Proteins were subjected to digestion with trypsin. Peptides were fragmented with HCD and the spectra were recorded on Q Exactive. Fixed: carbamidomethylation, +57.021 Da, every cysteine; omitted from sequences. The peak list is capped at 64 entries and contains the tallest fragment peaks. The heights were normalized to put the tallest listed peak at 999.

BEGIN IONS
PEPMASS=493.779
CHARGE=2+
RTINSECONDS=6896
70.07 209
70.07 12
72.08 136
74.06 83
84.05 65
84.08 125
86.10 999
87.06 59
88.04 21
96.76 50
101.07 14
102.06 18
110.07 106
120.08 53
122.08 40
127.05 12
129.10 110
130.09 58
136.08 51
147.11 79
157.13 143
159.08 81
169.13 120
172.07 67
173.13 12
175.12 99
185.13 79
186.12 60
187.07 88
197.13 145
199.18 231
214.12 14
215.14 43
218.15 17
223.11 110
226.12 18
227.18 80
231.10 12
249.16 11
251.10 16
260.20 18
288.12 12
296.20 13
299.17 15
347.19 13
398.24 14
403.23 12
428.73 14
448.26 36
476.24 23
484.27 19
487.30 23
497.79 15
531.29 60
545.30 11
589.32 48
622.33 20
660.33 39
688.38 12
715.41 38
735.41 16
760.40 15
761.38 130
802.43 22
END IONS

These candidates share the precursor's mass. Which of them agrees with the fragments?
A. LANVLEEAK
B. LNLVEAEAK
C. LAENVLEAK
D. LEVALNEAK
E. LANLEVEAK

LANVLEEAK (A).

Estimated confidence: very strong, 99%
Assigned peaks: 72.08 (immonium V), 84.05 (immonium E-18), 84.08 (immonium K-17), 86.10 (immonium L/I), 87.06 (immonium N), 102.06 (immonium E), 129.10 (y1-18), 130.09 (y1-17), 147.11 (y1), 157.13 (a2), 185.13 (b2), 218.15 (y2), 299.17 (b3), 347.19 (y3), 398.24 (b4), 428.73 (y8-17(2+)), 476.24 (y4), 589.32 (y5), 688.38 (y6), 802.43 (y7)